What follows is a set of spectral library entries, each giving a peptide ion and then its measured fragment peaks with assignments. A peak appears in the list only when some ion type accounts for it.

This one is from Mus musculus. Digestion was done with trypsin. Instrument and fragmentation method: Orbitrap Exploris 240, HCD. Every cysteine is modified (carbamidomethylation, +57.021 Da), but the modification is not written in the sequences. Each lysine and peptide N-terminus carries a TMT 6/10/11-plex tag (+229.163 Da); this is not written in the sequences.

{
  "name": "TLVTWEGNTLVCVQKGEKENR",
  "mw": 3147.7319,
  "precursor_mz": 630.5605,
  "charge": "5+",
  "data": [[159.0918, 100, "immonium W"], [172.0718, 6, "GN internal"], [175.1191, 7, "y1"], [230.1705, 9, "cleaved tag"], [260.1397, 8, "TW-CO internal"], [273.1196, 9, "GNT internal"], [288.1346, 10, "TW internal"], [289.1621, 10, "y2"], [331.2184, 11, "b1"], [444.3023, 39, "b2"], [515.3760, 7, "a3"], [543.3710, 62, "b3"], [569.3195, 20, "y10^3+"], [602.3422, 38, "y11^3+"], [626.4083, 29, "b4-H2O"], [640.0370, 29, "y12^3+"], [644.4187, 85, "b4"], [673.7196, 22, "y13^3+"], [711.7345, 13, "y14^3+"], [730.7408, 65, "y15^3+"], [773.4651, 6, "y9^2+"], [773.7547, 27, "y16^3+"], [812.4873, 7, "b5-H2O"], [830.4931, 18, "b5"], [844.9634, 9, "y10-NH3^2+"], [853.4758, 27, "y10^2+"], [903.0100, 25, "y11^2+"], [959.5477, 16, "b6"]]
}
Reliability: 0.99

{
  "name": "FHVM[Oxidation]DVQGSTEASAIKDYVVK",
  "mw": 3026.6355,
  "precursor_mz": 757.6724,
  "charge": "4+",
  "data": [[230.1702, 19, "cleaved tag"], [307.1887, 15, "b3^2+"], [376.2764, 24, "y1"], [380.7050, 23, "b4^2+"], [438.2188, 100, "b5^2+"], [475.3455, 16, "y2"], [487.7529, 22, "b6^2+"], [514.2986, 43, "b2"], [613.3669, 23, "b3"], [737.4785, 20, "y4"], [740.9623, 23, "y9^2+"], [776.4812, 34, "y10^2+"], [811.4329, 15, "b5-CH4SO"], [841.0011, 22, "y11^2+"], [875.4292, 18, "b5"], [963.5524, 46, "y14^2+"], [1027.5815, 21, "y15^2+"]]
}
Reliability: 0.99